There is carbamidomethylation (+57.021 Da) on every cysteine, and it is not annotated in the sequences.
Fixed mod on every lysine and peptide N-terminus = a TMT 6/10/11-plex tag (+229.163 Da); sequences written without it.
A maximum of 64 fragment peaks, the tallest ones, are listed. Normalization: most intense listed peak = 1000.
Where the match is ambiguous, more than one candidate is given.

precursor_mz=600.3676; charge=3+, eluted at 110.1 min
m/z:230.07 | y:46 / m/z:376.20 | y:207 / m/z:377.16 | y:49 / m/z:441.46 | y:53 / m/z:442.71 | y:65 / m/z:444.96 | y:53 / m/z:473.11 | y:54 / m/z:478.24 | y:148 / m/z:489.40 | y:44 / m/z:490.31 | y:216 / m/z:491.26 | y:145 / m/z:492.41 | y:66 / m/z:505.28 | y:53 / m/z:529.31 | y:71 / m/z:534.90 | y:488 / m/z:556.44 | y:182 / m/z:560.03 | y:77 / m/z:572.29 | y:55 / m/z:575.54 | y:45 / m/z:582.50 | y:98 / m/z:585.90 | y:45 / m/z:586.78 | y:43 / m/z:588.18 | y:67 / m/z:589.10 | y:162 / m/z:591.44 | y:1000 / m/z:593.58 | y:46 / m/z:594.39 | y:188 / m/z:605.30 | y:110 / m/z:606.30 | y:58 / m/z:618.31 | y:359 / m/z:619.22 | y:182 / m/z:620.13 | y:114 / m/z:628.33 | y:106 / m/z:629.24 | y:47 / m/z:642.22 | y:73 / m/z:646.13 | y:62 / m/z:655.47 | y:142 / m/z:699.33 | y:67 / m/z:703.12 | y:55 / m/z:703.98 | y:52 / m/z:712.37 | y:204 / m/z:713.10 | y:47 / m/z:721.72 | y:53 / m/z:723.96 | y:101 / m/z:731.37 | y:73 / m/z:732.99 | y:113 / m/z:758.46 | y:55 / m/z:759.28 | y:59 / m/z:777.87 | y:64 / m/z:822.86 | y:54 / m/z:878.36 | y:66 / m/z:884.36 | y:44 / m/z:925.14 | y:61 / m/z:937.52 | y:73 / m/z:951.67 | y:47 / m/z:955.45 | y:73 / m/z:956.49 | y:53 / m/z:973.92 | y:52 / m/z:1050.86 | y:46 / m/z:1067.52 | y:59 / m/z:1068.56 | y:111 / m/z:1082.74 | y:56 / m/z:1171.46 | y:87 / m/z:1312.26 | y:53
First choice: IEQNGLALIQNK (prob. 0.90)
Modifications: only the fixed ones
Chemical formula: C74[13C]8H141N19[15N]2O23
Backbone bonds with an ion: 6 of 11
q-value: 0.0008
Protein match: Nesprin-1 (SYNE1, Q8NF91)
Species: Homo sapiens
Measured neutral mass: 1798.081 Da
Annotated peaks: 376.20: y1, 490.31: y2, 618.31: y3, 731.37: y4, 884.36: b6, 442.71: b6^2+, 955.45: b7, 478.24: b7^2+, 1068.56: b8, 534.90: b8^2+, 591.44: b9^2+, 655.47: b10^2+, 712.37: b11^2+, 937.52: b7-H2O, 582.50: b9-H2O^2+, 572.29: a3, 594.39: precursor-H2O^3+, 377.16: y1 isotope, 619.22: y3 isotope, 956.49: b7 isotope

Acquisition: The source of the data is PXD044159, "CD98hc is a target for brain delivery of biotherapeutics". Source species: Homo sapiens. Digestion was done with trypsin. Fragmentation was carried out by CID, with Orbitrap Fusion as the instrument. Fragments were measured at unit resolution, so match them within 0.5 m/z.